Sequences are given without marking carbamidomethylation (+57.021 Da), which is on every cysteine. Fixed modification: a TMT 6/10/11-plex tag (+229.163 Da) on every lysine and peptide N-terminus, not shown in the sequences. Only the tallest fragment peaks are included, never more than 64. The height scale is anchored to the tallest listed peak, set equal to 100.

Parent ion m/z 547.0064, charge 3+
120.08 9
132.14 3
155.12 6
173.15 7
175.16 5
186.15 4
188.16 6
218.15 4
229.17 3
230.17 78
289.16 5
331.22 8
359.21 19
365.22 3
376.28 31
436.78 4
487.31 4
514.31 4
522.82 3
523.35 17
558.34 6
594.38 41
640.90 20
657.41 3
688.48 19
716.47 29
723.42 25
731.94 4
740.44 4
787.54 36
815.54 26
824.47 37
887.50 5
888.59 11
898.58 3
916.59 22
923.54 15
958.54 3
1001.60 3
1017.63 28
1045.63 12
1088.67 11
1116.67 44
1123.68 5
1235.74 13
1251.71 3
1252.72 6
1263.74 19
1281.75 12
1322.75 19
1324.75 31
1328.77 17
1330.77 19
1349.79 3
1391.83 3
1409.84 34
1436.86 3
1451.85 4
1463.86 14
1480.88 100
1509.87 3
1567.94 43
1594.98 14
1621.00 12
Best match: EKVTEAFK
Match probability: 99%
PTMs: only the fixed ones | Formula: C67[13C]12H130N13[15N]3O20 | Calculated mass: 1637.9961 Da | Precursor mass error: +0.8 ppm | Matched intensity: 57% | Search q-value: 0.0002 | From protein: Succinate--CoA ligase [ADP-forming] subunit beta (sucC, P66871) | Taxon: Staphylococcus aureus | Observed mass: 1637.997 Da | Order not shown by the fragments: none
Explained peaks: immonium F = 120.08, tag ion = 230.17, a1 = 331.22, b1 = 359.21, y1 = 376.28, b5-H2O^2 = 514.31, y2 = 523.35, y3 = 594.38, y7^2 = 640.90, a2 = 688.48, b2 = 716.47, y4 = 723.42, a3 = 787.54, b3 = 815.54, y5 = 824.47, a4 = 888.59, b4-H2O = 898.58, b4 = 916.59, y6 = 923.54, a5 = 1017.63, b5 = 1045.63, a6 = 1088.67, b6 = 1116.67, a7 = 1235.74, b7 = 1263.74

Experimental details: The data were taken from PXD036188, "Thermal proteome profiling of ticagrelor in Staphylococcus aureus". Organism of origin: Staphylococcus aureus. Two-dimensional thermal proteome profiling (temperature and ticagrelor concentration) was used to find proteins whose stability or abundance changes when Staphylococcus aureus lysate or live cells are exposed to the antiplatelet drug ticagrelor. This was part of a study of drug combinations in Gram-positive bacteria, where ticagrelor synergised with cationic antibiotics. Enzymatic digestion was performed using trypsin. Measured on Q Exactive.